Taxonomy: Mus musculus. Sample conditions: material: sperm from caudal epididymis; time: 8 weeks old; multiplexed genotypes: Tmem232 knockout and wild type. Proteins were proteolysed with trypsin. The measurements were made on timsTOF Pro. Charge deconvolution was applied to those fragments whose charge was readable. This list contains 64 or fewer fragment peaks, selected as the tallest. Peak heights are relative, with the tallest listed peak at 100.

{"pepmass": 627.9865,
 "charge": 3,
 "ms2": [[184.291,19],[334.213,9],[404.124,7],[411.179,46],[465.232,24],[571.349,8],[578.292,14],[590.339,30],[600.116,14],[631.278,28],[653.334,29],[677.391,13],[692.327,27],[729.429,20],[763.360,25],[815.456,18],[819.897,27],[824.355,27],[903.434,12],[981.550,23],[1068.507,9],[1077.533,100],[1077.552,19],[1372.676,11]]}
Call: (pyro)-QRPIHLSFDIDAFDPK
Match probability: 0.90
Mods: cyclisation to pyroglutamate on the N-terminus | Calculated mass: 1880.9421 Da | Precursor error: -2.3 ppm | Bond coverage: 5 of 15 | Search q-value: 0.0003 | Protein's organism: Mus musculus | Observed mass: 1880.938 Da | Residues whose order the peaks leave open: Q1-S7, F8-D9, A12-D14, P15-K16
What each peak is: 653.334 = b11++ | 819.897 = b14++ | 692.327 = y6 | 1077.552 = b9 | 815.456 = b7